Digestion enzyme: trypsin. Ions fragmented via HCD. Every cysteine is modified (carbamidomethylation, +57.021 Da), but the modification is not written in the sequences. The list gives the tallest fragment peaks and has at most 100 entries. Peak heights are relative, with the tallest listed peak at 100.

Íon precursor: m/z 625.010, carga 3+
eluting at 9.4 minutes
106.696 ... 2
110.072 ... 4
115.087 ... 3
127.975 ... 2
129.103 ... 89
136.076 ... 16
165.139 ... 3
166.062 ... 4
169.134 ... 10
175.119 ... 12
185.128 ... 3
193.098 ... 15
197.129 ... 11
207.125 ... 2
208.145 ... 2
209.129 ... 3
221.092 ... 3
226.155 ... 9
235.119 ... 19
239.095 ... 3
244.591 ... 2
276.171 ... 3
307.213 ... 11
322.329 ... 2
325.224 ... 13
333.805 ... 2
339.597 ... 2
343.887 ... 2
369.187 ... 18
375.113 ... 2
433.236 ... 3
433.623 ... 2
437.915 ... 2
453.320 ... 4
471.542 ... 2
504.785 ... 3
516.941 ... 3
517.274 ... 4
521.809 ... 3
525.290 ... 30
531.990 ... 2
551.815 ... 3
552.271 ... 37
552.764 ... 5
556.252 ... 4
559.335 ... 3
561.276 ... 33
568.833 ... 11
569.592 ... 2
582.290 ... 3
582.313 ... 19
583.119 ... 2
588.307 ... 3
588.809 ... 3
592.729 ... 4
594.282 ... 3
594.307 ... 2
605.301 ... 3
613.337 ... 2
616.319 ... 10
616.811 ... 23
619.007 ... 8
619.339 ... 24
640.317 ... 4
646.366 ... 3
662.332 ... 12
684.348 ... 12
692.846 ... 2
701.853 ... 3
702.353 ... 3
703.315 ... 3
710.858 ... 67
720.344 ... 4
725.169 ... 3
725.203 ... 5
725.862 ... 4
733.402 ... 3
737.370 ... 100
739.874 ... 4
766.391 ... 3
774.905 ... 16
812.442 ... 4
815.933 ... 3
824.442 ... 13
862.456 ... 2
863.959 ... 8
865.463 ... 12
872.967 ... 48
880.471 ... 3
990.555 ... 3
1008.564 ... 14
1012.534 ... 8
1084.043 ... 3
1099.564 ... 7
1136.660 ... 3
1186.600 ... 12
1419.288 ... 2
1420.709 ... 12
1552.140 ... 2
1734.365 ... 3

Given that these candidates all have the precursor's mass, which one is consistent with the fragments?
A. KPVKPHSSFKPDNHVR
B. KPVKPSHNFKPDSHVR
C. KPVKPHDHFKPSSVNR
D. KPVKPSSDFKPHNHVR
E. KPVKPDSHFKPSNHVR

KPVKPHSSFKPDNHVR, listed as A.

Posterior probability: 99%
Fragment ions: y6 (737.370), y12++ (710.858), y15++ (872.967), y4 (525.290), precursor-NH3+++ (619.339), y15+++ (582.313), internal PH (235.119), y6++ (369.187), y13++ (774.905), b9 (1008.564), y14++ (824.442), b3 (325.224), internal PHSSFK (684.348), y10 (1186.600), y7 (865.463), y12 (1420.709), y11++ (662.332), y1 (175.119), b10++ (568.833), b3-H2O (307.213), internal PV (197.129), internal PV-CO (169.134), b2 (226.155), y15-H2O++ (863.959), precursor-H2O+++ (619.007), y8 (1012.534), y9 (1099.564), y5 (640.317), b4 (453.320), imm(H) (110.072), y13+++ 13C (517.274), internal PHSSF (556.252), y6-NH3 (720.344), internal PVKPH (559.335), b9++ (504.785), y13+++ (516.941), b10 (1136.660), internal PVKPHS (646.366), b9-H2O (990.555), y14-NH3++ (815.933), y13-NH3++ (766.391), b2-NH3 (209.129), y12-H2O++ 13C (702.353), y12-H2O++ (701.853), internal FK (276.171), y7++ (433.236), b2-H2O (208.145), internal PH-CO (207.125)